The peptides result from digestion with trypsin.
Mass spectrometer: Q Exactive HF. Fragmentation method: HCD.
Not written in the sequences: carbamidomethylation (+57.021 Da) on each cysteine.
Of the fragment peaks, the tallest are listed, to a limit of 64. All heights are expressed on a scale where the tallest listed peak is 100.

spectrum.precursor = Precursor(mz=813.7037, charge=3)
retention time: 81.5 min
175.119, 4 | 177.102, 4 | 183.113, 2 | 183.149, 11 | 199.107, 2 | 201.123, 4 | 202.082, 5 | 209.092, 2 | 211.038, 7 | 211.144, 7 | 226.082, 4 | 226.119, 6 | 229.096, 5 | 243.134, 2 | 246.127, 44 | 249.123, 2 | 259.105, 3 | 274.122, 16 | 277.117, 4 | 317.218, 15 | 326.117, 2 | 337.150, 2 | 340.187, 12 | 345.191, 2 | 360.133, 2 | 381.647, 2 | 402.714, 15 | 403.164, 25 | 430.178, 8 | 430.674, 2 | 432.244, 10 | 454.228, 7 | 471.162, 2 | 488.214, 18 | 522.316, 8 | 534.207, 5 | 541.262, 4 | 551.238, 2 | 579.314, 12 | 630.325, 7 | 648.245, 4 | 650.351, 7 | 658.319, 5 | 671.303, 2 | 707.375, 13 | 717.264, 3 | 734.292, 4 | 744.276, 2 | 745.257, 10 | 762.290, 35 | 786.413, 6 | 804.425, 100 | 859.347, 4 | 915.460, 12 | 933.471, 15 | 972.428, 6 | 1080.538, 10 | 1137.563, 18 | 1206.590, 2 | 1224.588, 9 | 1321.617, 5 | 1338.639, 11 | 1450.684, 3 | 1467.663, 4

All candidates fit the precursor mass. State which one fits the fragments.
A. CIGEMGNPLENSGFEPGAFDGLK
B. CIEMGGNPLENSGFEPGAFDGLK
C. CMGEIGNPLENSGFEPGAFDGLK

CIEMGGNPLENSGFEPGAFDGLK, option B. b and y ions matched in the spectrum: 18 for A, 20 for B and 17 for C.

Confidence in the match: 99%
Marked peaks: y8 at 804.425, a2 at 246.127, b7 at 762.290, b3 at 403.164, int. PGAFD at 488.214, y11 at 1137.563, b2 at 274.122, y3 at 317.218, y9 at 933.471, y8++ at 402.714, y7 at 707.375, y5 at 579.314, y9-H2O at 915.460, int. PLE at 340.187, int. PL-CO at 183.149, y13 at 1338.639, b7-NH3 at 745.257, y10 at 1080.538, y4 at 432.244, y12 at 1224.588, y6 at 650.351, int. PL at 211.144, int. NPLE at 454.228, y8-H2O at 786.413, b9 at 972.428, int. PGA at 226.119, b4 at 534.207, y13-NH3 at 1321.617, int. NS at 202.082, a7 at 734.292, b6 at 648.245, b8 at 859.347, int. FE at 277.117, y14 at 1467.663, int. PLENS at 541.262, int. NSG at 259.105, int. IE at 243.134, y12-H2O at 1206.590, b7-H2O at 744.276, int. MGGN at 360.133, int. FE-CO at 249.123